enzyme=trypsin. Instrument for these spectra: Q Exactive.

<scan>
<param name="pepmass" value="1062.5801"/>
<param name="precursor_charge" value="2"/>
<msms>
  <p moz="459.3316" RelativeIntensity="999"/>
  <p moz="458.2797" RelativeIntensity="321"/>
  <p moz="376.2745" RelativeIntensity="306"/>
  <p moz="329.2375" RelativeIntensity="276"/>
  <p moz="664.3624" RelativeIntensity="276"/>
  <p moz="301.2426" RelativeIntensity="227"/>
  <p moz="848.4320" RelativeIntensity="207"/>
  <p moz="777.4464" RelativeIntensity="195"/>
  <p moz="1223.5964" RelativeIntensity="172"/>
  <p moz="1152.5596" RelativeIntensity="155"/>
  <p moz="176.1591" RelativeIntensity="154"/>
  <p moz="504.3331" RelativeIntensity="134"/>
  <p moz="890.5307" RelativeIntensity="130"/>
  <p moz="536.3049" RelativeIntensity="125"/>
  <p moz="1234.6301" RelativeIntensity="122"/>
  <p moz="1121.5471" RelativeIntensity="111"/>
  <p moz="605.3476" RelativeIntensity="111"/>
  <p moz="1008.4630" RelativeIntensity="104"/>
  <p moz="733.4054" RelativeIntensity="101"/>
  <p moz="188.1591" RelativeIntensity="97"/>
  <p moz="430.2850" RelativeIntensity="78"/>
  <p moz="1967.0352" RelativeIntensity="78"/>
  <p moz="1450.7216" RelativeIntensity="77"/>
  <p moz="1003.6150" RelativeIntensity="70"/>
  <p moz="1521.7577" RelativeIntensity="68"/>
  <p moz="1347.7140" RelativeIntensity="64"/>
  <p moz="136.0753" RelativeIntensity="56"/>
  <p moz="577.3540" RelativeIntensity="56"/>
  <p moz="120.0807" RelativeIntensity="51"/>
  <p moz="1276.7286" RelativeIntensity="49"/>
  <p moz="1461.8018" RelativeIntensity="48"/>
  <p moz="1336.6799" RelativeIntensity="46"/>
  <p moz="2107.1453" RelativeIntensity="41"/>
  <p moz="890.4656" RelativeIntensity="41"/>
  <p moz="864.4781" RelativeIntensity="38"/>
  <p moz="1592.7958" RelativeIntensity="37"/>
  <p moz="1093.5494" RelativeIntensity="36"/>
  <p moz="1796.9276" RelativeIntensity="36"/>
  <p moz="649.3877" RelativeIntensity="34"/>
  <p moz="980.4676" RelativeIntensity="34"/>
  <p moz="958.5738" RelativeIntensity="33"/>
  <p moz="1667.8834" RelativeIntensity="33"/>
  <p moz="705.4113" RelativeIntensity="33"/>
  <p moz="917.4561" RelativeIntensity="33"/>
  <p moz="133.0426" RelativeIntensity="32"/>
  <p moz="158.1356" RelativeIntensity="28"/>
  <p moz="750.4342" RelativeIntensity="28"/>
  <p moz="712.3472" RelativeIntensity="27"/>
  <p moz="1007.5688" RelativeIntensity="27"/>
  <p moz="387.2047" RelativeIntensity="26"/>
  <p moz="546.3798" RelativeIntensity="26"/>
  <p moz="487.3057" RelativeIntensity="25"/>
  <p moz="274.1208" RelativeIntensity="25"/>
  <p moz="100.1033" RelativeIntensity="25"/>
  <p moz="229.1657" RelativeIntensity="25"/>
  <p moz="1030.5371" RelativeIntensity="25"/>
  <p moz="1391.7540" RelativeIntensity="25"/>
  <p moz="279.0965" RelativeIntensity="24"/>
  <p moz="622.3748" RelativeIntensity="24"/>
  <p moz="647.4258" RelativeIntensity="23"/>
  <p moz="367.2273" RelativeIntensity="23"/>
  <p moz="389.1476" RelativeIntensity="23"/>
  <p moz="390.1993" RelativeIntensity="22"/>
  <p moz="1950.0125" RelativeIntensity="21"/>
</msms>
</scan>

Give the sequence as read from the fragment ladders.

A precursor at m/z 1062.5801 with charge 2+ means a neutral mass of 2123.146 Da.

Here is the y series, read from the C-terminus and starting from water plus a proton (19.018):
y1 376.2745: +357.2567 = K(+229.16)
y2 504.3331: +128.0586 = Q
y3 664.3624: +160.0293 = C(+57.02)
y4 777.4464: +113.0840 = L/I
y5 890.5307: +113.0843 = L/I
y6 1003.6150: +113.0843 = L/I
y8 1276.7286: +273.1136 = a gap, perhaps C(+57.02) + L/I, or S + W
y9 1391.7540: +115.0254 = D
Delta (MH+ - last y): 732.40 = an open gap

b series from the N-terminal end, starting value H+ (1.007):
b1 329.2375: +328.2302 = V with the terminal +229.16
b2 458.2797: +129.0422 = E
b3 605.3476: +147.0679 = F
b4 733.4054: +128.0578 = Q
b5 848.4320: +115.0266 = D
b6 1008.4630: +160.0310 = C(+57.02)
b7 1121.5471: +113.0841 = L/I
b8 1234.6301: +113.0830 = L/I
b9 1347.7140: +113.0839 = L/I

(tmt)-VEFQDC(cam)LLLLC(cam)QK(tmt) is the matched peptide, and its calculated mass is 2123.152 Da. The mass differences alone cannot distinguish L from I.

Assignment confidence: 0.99
Assigned peaks: 120.08 imm(F); 133.04 imm(C(cam)); 274.12 int(C(cam)L); 301.24 a1; 329.24 b1; 376.27 y1; 387.20 int(C(cam)LL); 389.15 int(DC(cam)L); 430.29 a2; 458.28 b2; 487.31 y2-NH3; 504.33 y2; 577.35 a3; 605.35 b3; 664.36 y3; 705.41 a4; 733.41 b4; 777.45 y4; 848.43 b5; 890.53 y5; 980.47 a6; 1003.62 y6; 1008.46 b6; 1093.55 a7; 1121.55 b7; 1234.63 b8; 1276.73 y8; 1347.71 b9; 1391.75 y9